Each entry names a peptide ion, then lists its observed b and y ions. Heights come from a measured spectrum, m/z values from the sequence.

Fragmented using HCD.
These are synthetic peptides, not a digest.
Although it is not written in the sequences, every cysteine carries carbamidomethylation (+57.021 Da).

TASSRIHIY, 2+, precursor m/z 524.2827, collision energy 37
173.092 ... 190 = b2
182.081 ... 150 = y1
295.165 ... 90 = y2
377.204 ... 240 = b7++
432.224 ... 40 = y3
503.257 ... 240 = b5
616.341 ... 250 = b6
753.400 ... 999 = b7
788.441 ... 80 = y6
875.473 ... 589 = y7
946.510 ... 190 = y8

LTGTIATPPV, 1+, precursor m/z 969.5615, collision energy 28
215.139 ... 110 = y2
312.192 ... 999 = y3
373.208 ... 40 = b4
413.239 ... 80 = y4
486.292 ... 20 = b5
557.329 ... 30 = b6
658.377 ... 60 = b7
755.430 ... 20 = y8

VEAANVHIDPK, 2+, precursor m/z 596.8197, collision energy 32
147.113 ... 100 = y1
229.118 ... 230 = b2
244.166 ... 999 = y2
300.155 ... 100 = b3
359.193 ... 30 = y3
371.193 ... 10 = b4
472.277 ... 30 = y4
482.764 ... 30 = y9++
485.235 ... 30 = b5
547.285 ... 20 = y10++
584.304 ... 60 = b6
609.336 ... 80 = y5
708.404 ... 50 = y6
721.363 ... 290 = b7
822.447 ... 80 = y7
834.447 ... 60 = b8
893.484 ... 80 = y8
949.474 ... 410 = b9
964.521 ... 230 = y9
1093.564 ... 50 = y10

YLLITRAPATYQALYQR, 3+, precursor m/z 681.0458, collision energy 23
175.119 ... 44 = y1
277.155 ... 377 = b2
303.178 ... 22 = y2
390.239 ... 133 = b3
466.241 ... 133 = y3
471.246 ... 22 = y7++
503.323 ... 22 = b4
550.827 ... 22 = b10++
579.325 ... 155 = y4
605.814 ... 44 = y10++
632.358 ... 22 = b11++
650.362 ... 289 = y5
696.388 ... 89 = b12++
719.383 ... 44 = y12++
731.906 ... 89 = b13++
769.907 ... 333 = y13++
778.421 ... 155 = y6
826.449 ... 466 = y14++
831.509 ... 44 = b7
882.991 ... 999 = y15++
939.533 ... 67 = y16++
941.484 ... 44 = y7
999.599 ... 44 = b9
1100.646 ... 67 = b10
1263.710 ... 22 = b11

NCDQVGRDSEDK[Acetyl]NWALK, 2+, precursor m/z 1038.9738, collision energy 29
147.113 ... 619 = y1
260.197 ... 949 = y2
275.081 ... 220 = b2
331.234 ... 769 = y3
517.313 ... 250 = y4
518.166 ... 230 = b4
617.235 ... 210 = b5
723.799 ... 250 = b12++
780.821 ... 599 = b13++
801.462 ... 999 = y6
830.357 ... 180 = b7
844.424 ... 230 = y14++
873.860 ... 579 = b14++
909.379 ... 220 = b15++
945.384 ... 609 = b8
1161.459 ... 160 = b10
1276.486 ... 869 = b11
1560.634 ... 589 = b13

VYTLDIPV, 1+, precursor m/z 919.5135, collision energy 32
215.139 ... 140 = y2
263.139 ... 529 = b2
328.223 ... 999 = y3
364.187 ... 599 = b3
443.250 ... 210 = y4
592.298 ... 190 = b5

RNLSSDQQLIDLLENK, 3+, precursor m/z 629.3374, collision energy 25
147.113 ... 30 = y1
236.137 ... 20 = b4++
261.156 ... 170 = y2
271.151 ... 20 = b2
337.167 ... 70 = b6++
384.235 ... 120 = b3
390.198 ... 170 = y3
401.196 ... 250 = b7++
422.742 ... 90 = y7++
465.225 ... 539 = b8++
471.267 ... 160 = b4
479.284 ... 60 = y8++
503.282 ... 190 = y4
521.767 ... 480 = b9++
543.314 ... 30 = y9++
558.299 ... 140 = b5
578.309 ... 90 = b10++
616.366 ... 190 = y5
635.823 ... 170 = b11++
673.326 ... 360 = b6
692.365 ... 60 = b12++
731.393 ... 859 = y6
748.907 ... 10 = b13++
801.385 ... 270 = b7
844.477 ... 999 = y7
870.450 ... 10 = b15++
929.444 ... 569 = b8
957.562 ... 410 = y8
1042.528 ... 240 = b9
1085.620 ... 90 = y9
1270.639 ... 40 = b11

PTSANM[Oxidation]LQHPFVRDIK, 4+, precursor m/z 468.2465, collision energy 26
147.113 ... 218 = y1
199.108 ... 236 = b2
260.197 ... 999 = y2
357.177 ... 54 = b4
437.761 ... 291 = y7++
471.220 ... 236 = b5
498.732 ... 36 = b9++
505.270 ... 145 = y12+++
506.290 ... 381 = y8++
528.949 ... 91 = y13+++
537.596 ... 908 = b14+++
557.959 ... 254 = y14+++
570.320 ... 291 = y9++
575.291 ... 54 = b15+++
591.642 ... 254 = y15+++
618.255 ... 109 = b6
626.862 ... 327 = y10++
700.379 ... 164 = y11++
731.339 ... 36 = b7
757.401 ... 527 = y12++
777.462 ... 36 = y6
792.919 ... 254 = y13++
836.435 ... 91 = y14++
874.515 ... 236 = y7

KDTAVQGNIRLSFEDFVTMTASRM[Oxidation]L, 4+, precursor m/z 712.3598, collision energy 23
132.102 ... 150 = y1
279.137 ... 100 = y2
413.202 ... 100 = y7++
435.238 ... 100 = y3
463.725 ... 200 = y8++
522.270 ... 400 = y4
558.953 ... 50 = b15+++
593.308 ... 450 = y5
640.999 ... 150 = b17+++
642.357 ... 50 = b12++
674.681 ... 500 = b18+++
694.355 ... 899 = y6
700.362 ... 100 = b7
715.891 ... 50 = b13++
718.361 ... 50 = b19+++
752.044 ... 100 = b20+++
780.412 ... 50 = b14++
825.396 ... 300 = y7
837.926 ... 699 = b15++
856.767 ... 150 = b23+++
905.779 ... 100 = b24+++
906.779 ... 50 = y24+++
911.460 ... 999 = b16++
926.443 ... 400 = y8
960.994 ... 599 = b17++
1011.518 ... 649 = b18++
1077.038 ... 100 = b19++

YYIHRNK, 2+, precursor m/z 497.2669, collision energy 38
147.113 ... 843 = y1
261.156 ... 62 = y2
277.662 ... 281 = y4++
327.134 ... 219 = b2
334.204 ... 125 = y5++
415.735 ... 94 = y6++
417.257 ... 219 = y3
554.316 ... 999 = y4
667.400 ... 968 = y5
733.378 ... 62 = b5
830.463 ... 343 = y6